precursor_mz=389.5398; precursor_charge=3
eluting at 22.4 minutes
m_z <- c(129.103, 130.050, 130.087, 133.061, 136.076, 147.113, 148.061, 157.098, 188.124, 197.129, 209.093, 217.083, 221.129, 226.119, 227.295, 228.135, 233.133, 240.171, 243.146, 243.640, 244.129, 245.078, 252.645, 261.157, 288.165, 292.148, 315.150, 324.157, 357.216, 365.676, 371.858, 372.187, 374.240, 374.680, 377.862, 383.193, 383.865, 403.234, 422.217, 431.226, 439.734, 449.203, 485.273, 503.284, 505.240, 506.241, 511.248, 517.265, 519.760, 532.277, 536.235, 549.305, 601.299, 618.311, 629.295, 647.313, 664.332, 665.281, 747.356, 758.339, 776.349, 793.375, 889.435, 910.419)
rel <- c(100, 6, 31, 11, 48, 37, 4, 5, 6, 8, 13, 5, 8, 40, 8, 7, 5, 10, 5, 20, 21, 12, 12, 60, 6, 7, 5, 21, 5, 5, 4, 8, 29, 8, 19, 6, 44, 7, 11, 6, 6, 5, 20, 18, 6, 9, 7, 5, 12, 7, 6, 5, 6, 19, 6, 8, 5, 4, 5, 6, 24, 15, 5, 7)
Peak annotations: y1 +K = 147.113 | y2 +N = 261.157 | y3 +I = 374.240 | y4 +E = 503.284 | y5 +D = 618.311 | y6 +E = 747.356 | y7 +Y = 910.419 | y8(2+) +K = 519.760 | b2(2+) +KK = 129.103 | b4 +YE = 549.305 | b5 +D = 664.332 | b6 +E = 793.375 | y1-NH3 = 130.087 | y2-H2O = 243.146 | y2-NH3 = 244.129 | y3-NH3 = 357.216 | y4-H2O = 485.273 | y8-NH3(2+) = 511.248 | b2-NH3 = 240.171 | b3-NH3 = 403.234 | b4-NH3 = 532.277 | b5-NH3(2+) = 324.157 | b6-NH3 = 776.349 | b7-NH3 = 889.435 | p-NH3(3+) = 383.865 | int(ED-CO) = 217.083 | int(IN) = 228.135 | int(ED) = 245.078 | int(KYED) = 536.235 | imm Y = 136.076
Likeliest peptide: KKYEDEINK
Confidence in the match: 0.99
Mods: none | Mass error: -0.3 ppm | Backbone bonds with an ion: 8 of 8 | Neutral mass: 1165.598 Da | Residues the ladder does not order: none

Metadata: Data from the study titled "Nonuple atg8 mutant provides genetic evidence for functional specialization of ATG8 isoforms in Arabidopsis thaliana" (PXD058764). Species of origin: Arabidopsis thaliana. Experimental condition: strain: Col-0; material: seedlings, 7-day-old; extract: streptavidin pull-down of biotinylated proteins, on-bead trypsin digest. Digest: trypsin. Instrument = Orbitrap Exploris 480; fragmentation = HCD.